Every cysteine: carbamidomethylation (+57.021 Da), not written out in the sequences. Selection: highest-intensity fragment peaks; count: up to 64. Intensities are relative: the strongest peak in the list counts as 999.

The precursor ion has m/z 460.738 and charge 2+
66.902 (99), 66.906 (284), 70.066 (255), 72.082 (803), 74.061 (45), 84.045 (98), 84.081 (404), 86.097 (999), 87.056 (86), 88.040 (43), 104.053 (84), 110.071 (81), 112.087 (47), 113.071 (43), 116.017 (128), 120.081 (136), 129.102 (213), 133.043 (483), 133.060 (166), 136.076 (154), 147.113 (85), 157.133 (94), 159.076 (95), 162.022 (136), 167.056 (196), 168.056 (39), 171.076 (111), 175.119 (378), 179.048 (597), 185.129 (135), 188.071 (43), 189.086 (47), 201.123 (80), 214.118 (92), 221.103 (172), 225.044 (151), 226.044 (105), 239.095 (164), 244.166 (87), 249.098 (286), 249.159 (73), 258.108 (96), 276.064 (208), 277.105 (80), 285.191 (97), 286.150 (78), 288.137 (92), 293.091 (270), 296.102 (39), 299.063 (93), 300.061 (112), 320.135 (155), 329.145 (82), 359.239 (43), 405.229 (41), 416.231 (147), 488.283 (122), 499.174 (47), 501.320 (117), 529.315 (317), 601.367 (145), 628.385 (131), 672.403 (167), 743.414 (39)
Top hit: KGVMIVNC
Confidence in the match: secure, 98%
Alternative assignments: -
Modifications: only the fixed ones
Elemental formula: C38H69N11O11S2
Monoisotopic mass: 919.4619 Da
Share of listed intensity explained: 46%
Backbone bonds with an ion: 5 of 7
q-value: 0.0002
Protein: D-3-phosphoglycerate dehydrogenase (CCNA_03322, A0A0H3CCT7)
Residues: 224-231
Organism: Caulobacter vibrioides
Precursor neutral mass: 919.461 Da
Explained peaks: imm V at 72.082 | imm K-NH3 at 84.081 | imm L/I at 86.097 | imm N at 87.056 | imm M at 104.053 | imm C(cam) at 133.043 | y(1) at 179.048 | y(2)-NH3 at 276.064 | b(3) at 285.191 | internal GVM at 288.137 | y(2) at 293.091 | b(4) at 416.231 | a(5) at 501.320 | b(5) at 529.315 | b(6) at 628.385

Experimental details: Taxon: Caulobacter vibrioides. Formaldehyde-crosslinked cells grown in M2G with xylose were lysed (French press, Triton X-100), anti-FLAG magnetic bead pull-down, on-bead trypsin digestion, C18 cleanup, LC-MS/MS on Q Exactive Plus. Recorded for this sample: strain: NA1000 derivative; material: cells; extract: anti-FLAG co-immunoprecipitation after formaldehyde crosslinking. Protease: trypsin. MS2 spectra: HCD, acquired on Q Exactive Plus.